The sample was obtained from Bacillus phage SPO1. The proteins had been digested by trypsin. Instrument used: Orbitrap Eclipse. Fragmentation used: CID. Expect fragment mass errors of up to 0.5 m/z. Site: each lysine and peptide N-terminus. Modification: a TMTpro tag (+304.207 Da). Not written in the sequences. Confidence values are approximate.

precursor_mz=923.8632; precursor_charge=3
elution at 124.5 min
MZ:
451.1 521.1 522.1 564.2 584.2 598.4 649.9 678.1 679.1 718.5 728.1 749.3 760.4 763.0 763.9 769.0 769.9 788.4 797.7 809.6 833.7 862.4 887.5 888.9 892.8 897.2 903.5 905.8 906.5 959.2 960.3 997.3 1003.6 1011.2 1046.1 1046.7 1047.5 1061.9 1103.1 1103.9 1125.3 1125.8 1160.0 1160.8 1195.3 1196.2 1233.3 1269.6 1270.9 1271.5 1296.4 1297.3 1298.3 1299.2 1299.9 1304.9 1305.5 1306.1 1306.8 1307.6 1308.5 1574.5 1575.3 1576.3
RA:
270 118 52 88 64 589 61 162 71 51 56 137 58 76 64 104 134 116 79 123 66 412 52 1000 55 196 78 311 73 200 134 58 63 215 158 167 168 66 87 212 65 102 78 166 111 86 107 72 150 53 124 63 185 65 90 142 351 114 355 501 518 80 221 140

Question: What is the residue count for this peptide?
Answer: The peptide has 18 residues.

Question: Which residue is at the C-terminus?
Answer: Lysine (K)

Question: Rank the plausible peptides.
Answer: TDEIKPSGTGESPLANIK
Probability correct: 0.99

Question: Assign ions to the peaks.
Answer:
m/z 451.1: y1
m/z 521.1: b2
m/z 522.1: b2 iso1
m/z 564.2: y2
m/z 598.4: b5++
m/z 678.1: y3
m/z 679.1: y3 iso1
m/z 749.3: y4
m/z 760.4: b9-H2O++
m/z 769.9: b9++
m/z 797.7: b10++
m/z 862.4: y5
m/z 905.8: b12++
m/z 959.2: y6
m/z 960.3: y6 iso1
m/z 1011.2: b14++
m/z 1046.7: b15++ or y7
m/z 1103.9: b16++
m/z 1125.3: y16++
m/z 1160.0: b17++
m/z 1195.3: b5
m/z 1196.2: b5 iso1

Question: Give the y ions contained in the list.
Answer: y1, y2, y3, y4, y5, y6 and y16.

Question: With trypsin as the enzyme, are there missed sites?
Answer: No, none.

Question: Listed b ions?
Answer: b2, b5, b9, b10, b12, b14, b16 and b17.

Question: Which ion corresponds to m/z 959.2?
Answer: That peak, m/z 959.2, is y6: the last 6 residues (PLANIK), charge 1+.